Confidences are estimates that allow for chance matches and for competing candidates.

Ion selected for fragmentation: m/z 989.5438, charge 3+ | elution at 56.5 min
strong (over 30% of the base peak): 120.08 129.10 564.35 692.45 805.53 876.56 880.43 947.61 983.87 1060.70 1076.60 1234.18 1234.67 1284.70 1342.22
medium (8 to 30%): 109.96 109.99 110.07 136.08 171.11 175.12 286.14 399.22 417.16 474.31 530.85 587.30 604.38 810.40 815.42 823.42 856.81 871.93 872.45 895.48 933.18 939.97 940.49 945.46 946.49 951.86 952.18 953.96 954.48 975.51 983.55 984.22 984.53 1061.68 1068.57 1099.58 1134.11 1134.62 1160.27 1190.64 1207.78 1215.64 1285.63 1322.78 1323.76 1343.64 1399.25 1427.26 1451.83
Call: LGLDTSLDQRLMTAEDFLAALKYLLR (prob. 99%)
Modified residues: none | Chemical formula: C133H220N34O40S | Monoisotopic mass: 2965.5947 Da | Mass error: +5.0 ppm | Bond coverage: 19 of 25 | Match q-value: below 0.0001 | Protein match: DNA-directed RNA polymerase subunit beta (rpoB, B2UQY2) | Location: 341-366 | Organism: Akkermansia muciniphila | Precursor neutral mass: 2965.610 Da
Annotated peaks:
mz,ion
120.08,immonium F
136.08,immonium Y
171.11,b2
175.12,y1
286.14,int. GLD
399.22,b4
417.16,int. TAED
474.31,y8^2
530.85,y9^2
564.35,y4
587.30,b6
604.38,y10^2
692.45,y5
805.53,y6
815.42,b8
876.56,y7
880.43,b16^2
945.46,b17-NH3^2
947.61,y8
953.96,b17^2
983.55,parent-H2O^3
983.87,parent-NH3^3
1060.70,y9
1076.60,y18^2
1099.58,b10
1134.11,y19^2
1134.62,y19^2 M+1
1190.64,y20^2
1234.18,y21^2
1284.70,y22^2
1322.78,y11
1342.22,y23^2
1427.26,y25^2
1451.83,y12

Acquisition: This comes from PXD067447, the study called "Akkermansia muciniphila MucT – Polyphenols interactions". The sample under study is from Akkermansia muciniphila ATCC BAA-835. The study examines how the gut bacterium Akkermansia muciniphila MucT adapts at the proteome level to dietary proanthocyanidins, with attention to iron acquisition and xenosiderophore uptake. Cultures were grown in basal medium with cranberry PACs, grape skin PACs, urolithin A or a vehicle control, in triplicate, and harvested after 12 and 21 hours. Sample conditions: strain: MucT (ATCC BAA-835); material: cells; medium: basal medium; treatment: vehicle control; time: 12 h. Enzymatic digestion was performed using trypsin. Which instrument and fragmentation? Orbitrap Exploris 480 and HCD.